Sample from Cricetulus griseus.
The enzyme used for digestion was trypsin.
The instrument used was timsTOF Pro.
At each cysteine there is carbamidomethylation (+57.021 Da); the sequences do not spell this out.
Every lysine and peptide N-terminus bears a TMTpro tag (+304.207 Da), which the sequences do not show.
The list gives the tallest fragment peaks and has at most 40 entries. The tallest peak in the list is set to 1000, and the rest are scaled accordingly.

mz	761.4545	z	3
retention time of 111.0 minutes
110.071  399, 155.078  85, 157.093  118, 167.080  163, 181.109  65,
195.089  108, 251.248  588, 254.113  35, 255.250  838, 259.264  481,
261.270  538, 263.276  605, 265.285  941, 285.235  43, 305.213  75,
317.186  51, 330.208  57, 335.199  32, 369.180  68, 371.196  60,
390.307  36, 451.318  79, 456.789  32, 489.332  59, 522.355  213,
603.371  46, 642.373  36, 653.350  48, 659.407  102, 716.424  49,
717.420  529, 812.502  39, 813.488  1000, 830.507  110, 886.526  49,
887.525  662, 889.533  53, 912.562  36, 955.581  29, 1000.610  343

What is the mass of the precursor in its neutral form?
2281.342 Da, where the mass equals 3 times (m/z − 1.00728).

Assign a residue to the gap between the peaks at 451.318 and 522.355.
Observed difference: 71.037. Matching residue: alanine (A). Residue mass: 71.037.

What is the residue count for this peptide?
18 residues.

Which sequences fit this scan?
1. LANGGLGLPSSVVPGHAK | 99%

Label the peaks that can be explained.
[(110.071, "imm H"), (195.089, "GH internal"), (305.213, "cleaved tag"), (330.208, "y3(2+)"), (390.307, "a1"), (451.318, "y1"), (456.789, "y6(2+)"), (489.332, "b2"), (522.355, "y2"), (603.371, "b3"), (659.407, "y3"), (716.424, "y4"), (717.420, "b5"), (812.502, "b6-18"), (813.488, "y5"), (830.507, "b6"), (887.525, "b7"), (912.562, "y6"), (1000.610, "b8")]

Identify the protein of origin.
non-specific serine/threonine protein kinase (I79_007123, G3H9P3), residues 468 to 485; it is shared, with other genes numbering 2.

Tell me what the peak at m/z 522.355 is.
Assignment for m/z 522.355: y2, i.e. the last 2 residues (AK), charge 1+.

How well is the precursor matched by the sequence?
The m/z should be 761.4541 in theory, so the error is +0.6 ppm.